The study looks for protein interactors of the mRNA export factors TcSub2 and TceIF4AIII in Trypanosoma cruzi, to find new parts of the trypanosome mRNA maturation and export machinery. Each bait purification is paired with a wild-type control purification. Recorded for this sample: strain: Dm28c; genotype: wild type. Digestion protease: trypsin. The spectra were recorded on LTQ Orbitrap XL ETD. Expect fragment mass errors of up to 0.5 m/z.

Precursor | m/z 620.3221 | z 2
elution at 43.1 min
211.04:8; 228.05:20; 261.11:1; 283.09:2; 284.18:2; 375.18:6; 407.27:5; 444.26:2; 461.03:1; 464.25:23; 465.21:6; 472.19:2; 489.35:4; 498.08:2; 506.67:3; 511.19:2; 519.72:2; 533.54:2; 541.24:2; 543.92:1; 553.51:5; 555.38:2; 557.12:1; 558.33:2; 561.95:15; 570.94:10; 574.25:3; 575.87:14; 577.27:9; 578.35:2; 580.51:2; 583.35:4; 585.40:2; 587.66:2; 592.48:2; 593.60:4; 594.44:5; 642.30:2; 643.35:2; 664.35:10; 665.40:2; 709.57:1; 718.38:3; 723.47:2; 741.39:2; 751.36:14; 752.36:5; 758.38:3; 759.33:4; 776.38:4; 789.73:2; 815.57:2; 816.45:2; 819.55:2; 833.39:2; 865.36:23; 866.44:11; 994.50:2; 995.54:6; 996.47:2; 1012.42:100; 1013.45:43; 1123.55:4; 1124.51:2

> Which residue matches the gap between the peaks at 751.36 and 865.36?
A difference of 114.00 is observed; it matches asparagine (N), residue mass 114.04.

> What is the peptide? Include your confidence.
VQFNSSIGPYK 99%

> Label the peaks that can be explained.
211.04 -> b(2)-NH3, 228.05 -> b(2), 375.18 -> b(3), 407.27 -> y(3), 464.25 -> y(4), 465.21 -> y(4) 13C, 489.35 -> b(4), 506.67 -> y(9)++, 561.95 -> y(10)-H2O++, 570.94 -> y(10)++, 577.27 -> y(5), 578.35 -> y(5) 13C, 664.35 -> y(6), 665.40 -> y(6) 13C, 751.36 -> y(7), 752.36 -> y(7) 13C, 758.38 -> b(7)-H2O, 759.33 -> b(7)-NH3, 776.38 -> b(7), 833.39 -> b(8), 865.36 -> y(8), 866.44 -> y(8) 13C, 994.50 -> y(9)-H2O, 995.54 -> y(9)-NH3, 996.47 -> y(9)-NH3 13C, 1012.42 -> y(9), 1013.45 -> y(9) 13C, 1123.55 -> y(10)-NH3, 1124.51 -> y(10)-NH3 13C

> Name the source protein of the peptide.
Glutamate dehydrogenase (C4B63_57g131, O61083), residues 82 to 92; it is shared, with other genes numbering 6.

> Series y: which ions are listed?
y3, y4, y5, y6, y7, y8, y9 and y10.

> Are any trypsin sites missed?
No missed cleavages.